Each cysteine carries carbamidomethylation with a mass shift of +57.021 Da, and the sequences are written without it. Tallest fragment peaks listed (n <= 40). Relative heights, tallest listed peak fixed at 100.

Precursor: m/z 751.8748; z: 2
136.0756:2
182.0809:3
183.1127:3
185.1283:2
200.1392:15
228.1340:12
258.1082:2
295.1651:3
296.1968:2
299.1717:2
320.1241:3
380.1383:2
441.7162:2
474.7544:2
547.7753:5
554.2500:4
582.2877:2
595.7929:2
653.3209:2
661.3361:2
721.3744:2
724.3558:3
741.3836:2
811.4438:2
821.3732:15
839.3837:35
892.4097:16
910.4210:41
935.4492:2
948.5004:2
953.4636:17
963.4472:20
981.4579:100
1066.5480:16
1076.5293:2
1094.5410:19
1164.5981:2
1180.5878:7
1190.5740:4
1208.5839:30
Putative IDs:
#1 EMHRVADAAINIY (confidence 99%)
Mods: none | Chemical formula: C65H103N19O20S | Monoisotopic mass: 1501.7347 Da | Precursor mass error: +0.2 ppm | Cleavages seen: 9 of 12 | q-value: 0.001 | Protein: Very long-chain specific acyl-CoA dehydrogenase, mitochondrial (acdh-12, Q19057) | Residues: 522-534 | Organism: Caenorhabditis elegans | Observed mass: 1501.735 Da | Residues whose order the peaks leave open: E1-R4
Annotation:
imm(Y)	136.0756
y1	182.0809
internal AI	185.1283
internal IN-CO	200.1392
internal IN	228.1340
internal ADA	258.1082
y2	295.1651
internal AIN	299.1717
b3-H2O	380.1383
b10 2+	547.7753
b4	554.2500
b11-H2O 2+	595.7929
b5	653.3209
b12 2+	661.3361
b6	724.3558
b7-H2O	821.3732
b7	839.3837
b8-H2O	892.4097
b8	910.4210
a9	953.4636
b9-H2O	963.4472
b9	981.4579
a10	1066.5480
b10-H2O	1076.5293
b10	1094.5410
a11	1180.5878
b11-H2O	1190.5740
b11	1208.5839

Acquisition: Sample species: Caenorhabditis elegans. Experimental condition: strain: syp-4::ha(ie29); gfp::cosa-1(meIs8); genotype: HA-tagged SYP-4, GFP-tagged COSA-1; material: meiotic nuclei from germline; time: young adult (48 hours after L1); medium: peptone-enriched nematode growth medium with E. coli OP50; treatment: bait: anti-HA antibody (SYP-4::HA); extract: anti-HA immunoprecipitation, in-gel digestion. Digest: chymotrypsin.